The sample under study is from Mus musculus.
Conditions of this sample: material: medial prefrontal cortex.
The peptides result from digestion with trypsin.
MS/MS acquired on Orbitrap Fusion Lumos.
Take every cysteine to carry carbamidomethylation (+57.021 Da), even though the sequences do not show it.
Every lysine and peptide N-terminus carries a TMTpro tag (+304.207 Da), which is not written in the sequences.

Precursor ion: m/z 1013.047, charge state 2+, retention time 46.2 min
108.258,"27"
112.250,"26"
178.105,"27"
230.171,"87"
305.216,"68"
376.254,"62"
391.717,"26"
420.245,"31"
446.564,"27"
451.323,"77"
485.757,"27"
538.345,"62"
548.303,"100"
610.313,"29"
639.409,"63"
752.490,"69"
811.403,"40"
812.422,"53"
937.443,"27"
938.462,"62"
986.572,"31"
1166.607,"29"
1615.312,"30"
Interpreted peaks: 548.30 is b3, 451.32 is y1, 752.49 is y4, 305.22 is cleaved tag, 639.41 is y3, 376.25 is b1, 938.46 is b7
First choice: AGDAFGDTSFLTSK
Estimated probability: 99%
Calculated mass: 2024.0712 Da
Share of listed intensity explained: 46%
Bonds covered: 6 of 13
Source protein: Cdc42 effector protein 4 (Cdc42ep4, Q9JM96)
Neutral mass: 2024.079 Da
Residues the ladder does not order: G2-D3, A4-D7, T8-F10, T12-S13